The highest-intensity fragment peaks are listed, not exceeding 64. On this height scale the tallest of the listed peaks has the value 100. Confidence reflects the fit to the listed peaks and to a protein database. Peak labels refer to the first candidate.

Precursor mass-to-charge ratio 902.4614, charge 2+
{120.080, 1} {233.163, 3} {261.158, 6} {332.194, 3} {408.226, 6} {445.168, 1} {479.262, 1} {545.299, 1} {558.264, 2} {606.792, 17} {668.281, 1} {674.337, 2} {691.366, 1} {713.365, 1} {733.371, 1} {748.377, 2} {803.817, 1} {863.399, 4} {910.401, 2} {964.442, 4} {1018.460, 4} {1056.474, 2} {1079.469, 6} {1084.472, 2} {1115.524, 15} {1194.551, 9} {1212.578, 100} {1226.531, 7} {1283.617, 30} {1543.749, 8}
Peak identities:
y4	545.30
y5	674.34
y8	1018.46
y9	1115.52
y9(2+)	558.26
y10	1212.58
y10(2+)	606.79
y11	1283.62
y13	1543.75
b2	261.16
b3	408.23
y10-18	1194.55
a2	233.16
int. FIA	332.19
int. PPSQEE	668.28
immonium F	120.08
Peptide: FIFIAPPSQEELEQR (prob. 99%)
Molecular formula: C83H126N20O25 | Monoisotopic mass: 1802.9203 Da | Error: -6.7 ppm | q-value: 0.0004 | Observed mass: 1802.908 Da | Order not shown by the fragments: F1-I2, S8-E10, L12-R15

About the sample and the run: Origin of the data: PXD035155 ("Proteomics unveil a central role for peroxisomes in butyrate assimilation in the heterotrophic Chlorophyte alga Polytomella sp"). Sample species: Polytomella sp. SAG 198.80. The sample: strain: SAG 198.80; material: cells; medium: HAP medium with acetate (1 gC/L); time: exponential growth phase. The sample was digested using trypsin. Acquisition was done on Q Exactive HF.